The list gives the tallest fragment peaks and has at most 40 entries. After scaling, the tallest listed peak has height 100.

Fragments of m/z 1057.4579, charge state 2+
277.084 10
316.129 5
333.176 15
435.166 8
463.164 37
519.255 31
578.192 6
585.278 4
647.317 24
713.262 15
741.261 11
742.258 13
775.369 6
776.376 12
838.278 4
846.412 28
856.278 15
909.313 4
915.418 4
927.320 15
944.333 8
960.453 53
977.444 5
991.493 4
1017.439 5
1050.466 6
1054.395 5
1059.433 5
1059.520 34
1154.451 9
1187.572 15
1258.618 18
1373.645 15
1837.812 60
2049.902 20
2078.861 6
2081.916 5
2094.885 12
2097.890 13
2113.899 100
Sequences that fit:
1. M[Oxidation]EWN[Deamidated]YDAQVNAQQWADK (99%)
Mods: oxidation on M1 and deamidation on N4
Chemical formula: C92H128N24O32S
Error: +7.8 ppm
Explained intensity: 81%
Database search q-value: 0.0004
Protein match: Cysteine-rich secretory protein 1 (Crisp1, Q03401)
Location: 63-79
Protein's organism: Mus musculus
Order taken from the database: M1-E2, A15-K17
Identified fragments: b2 (277.084) | internal-EW (316.129) | y3 (333.176) | a3 (435.166) | b3 (463.164) | y4 (519.255) | b4 (578.192) | y5 (647.317) | a5 (713.262) | b5 (741.261) | y6 (775.369) | b6-H2O (838.278) | y7 (846.412) | b6 (856.278) | b7-H2O (909.313) | b7 (927.320) | y8 (960.453) | y9 (1059.520) | b9 (1154.451) | y10 (1187.572) | y11 (1258.618) | y12 (1373.645) | y15 (1837.812) | precursor (2113.899)

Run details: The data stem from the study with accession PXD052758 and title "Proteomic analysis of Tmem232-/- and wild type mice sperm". Organism(s): Mus musculus. Sample details: material: sperm from caudal epididymis; time: 8 weeks old; multiplexed genotypes: Tmem232 knockout and wild type. The protease used was trypsin. Spectra were acquired on timsTOF Pro. Processing: isotope clusters collapsed and converted to charge 1; other peaks left as measured.